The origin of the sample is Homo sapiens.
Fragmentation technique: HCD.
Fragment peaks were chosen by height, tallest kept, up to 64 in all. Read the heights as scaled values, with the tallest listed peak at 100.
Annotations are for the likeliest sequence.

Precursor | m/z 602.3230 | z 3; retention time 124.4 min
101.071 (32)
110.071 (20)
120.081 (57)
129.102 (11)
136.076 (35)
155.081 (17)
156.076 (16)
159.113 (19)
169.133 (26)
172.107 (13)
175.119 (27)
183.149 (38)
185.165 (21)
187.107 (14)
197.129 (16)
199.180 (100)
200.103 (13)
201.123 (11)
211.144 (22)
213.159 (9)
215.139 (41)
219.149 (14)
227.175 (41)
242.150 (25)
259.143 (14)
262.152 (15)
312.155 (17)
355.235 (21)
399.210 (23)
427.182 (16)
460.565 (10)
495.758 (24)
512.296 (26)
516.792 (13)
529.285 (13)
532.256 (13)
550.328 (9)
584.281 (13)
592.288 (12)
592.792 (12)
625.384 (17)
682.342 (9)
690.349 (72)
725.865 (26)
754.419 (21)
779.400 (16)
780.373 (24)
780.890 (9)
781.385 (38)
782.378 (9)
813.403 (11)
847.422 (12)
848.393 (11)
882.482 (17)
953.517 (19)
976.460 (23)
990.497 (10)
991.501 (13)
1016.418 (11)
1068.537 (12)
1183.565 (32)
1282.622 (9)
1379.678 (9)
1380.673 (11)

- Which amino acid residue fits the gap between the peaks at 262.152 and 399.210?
  Between the peaks lies a gap of 137.058, matching histidine (H), for which the residue mass is 137.059.

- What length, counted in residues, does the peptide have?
  It contains 16 residues.

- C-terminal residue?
  R, that is, arginine.

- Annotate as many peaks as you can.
  175.119: y1
262.152: y2
399.210: y3
512.296: y4
625.384: y5
754.419: y6
882.482: y7
953.517: y8
1068.537: y9
1183.565: y10
592.288: y10^2
1282.622: y11
1379.678: y12
690.349: y12^2
725.865: y13^2
227.175: b2
355.235: b3
780.890: y14-H2O^2
781.385: y14-NH3^2
199.180: a2
169.133: internal-PV-CO
172.107: internal-QA-CO
197.129: internal-PV
200.103: internal-QA
242.150: internal-LQ
312.155: internal-PVD
427.182: internal-PVDD
101.071: imm(Q)
110.071: imm(H)
592.792: y10^2 iso1
1380.673: y12 iso1

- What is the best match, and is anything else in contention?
  LLQAPVDDAQEILHSR
Reliability: 0.99
Alternatives: n/a

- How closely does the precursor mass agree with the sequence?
  The expected m/z is 602.3232, making the error -0.4 ppm.

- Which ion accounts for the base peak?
  Identity of m/z 199.180: a2 - the first 2 residues (LL), charge 1+, minus CO.

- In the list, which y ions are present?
  y1, y2, y3, y4, y5, y6, y7, y8, y9, y10, y11, y12 and y13.